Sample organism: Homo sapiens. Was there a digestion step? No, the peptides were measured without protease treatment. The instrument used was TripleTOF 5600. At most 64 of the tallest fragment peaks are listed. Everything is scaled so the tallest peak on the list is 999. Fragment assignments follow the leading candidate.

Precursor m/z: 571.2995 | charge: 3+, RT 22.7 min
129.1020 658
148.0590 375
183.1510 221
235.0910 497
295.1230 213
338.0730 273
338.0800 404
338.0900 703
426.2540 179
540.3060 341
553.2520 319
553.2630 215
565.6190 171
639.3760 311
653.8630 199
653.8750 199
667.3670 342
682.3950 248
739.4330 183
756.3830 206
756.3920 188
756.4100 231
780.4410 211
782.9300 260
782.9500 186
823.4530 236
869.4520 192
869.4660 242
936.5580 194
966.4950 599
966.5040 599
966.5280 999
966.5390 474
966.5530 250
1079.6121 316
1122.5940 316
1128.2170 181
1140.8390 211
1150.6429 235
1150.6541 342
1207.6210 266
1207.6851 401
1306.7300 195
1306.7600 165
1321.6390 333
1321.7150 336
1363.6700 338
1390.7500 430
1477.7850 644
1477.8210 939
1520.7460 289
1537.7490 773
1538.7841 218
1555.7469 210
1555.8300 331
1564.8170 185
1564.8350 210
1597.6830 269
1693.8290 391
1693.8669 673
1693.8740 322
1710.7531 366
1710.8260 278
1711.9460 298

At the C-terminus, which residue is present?
Glutamate [E].

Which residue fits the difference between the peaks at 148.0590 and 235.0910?
The separation is 87.0320, consistent with serine (S) at residue mass 87.0320.

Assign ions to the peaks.
1537.7490 = y14-H2O+; 129.1020 = a2+; 1477.7850 = b14+; 235.0910 = y2+; 148.0590 = y1+; 667.3670 = internal-PLYRH; 1122.5940 = b10+; 782.9300 = b15++; 682.3950 = b13++; 823.4530 = b7+; 1538.7841 = y14-NH3+; 780.4410 = internal-PLYRHI; 1555.7469 = y14+; 653.8630 = b12++; 1306.7300 = b12+; 936.5580 = b8+; 1564.8170 = b15+; 565.6190 = prec-NH3+++

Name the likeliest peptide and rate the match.
GVPLYRHIADLAGNSE
Probability correct: 99%
Not ruled out: n/a

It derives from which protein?
Alpha-enolase (ENO1, P06733), residues 127 to 142.

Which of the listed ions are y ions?
y1, y2 and y14.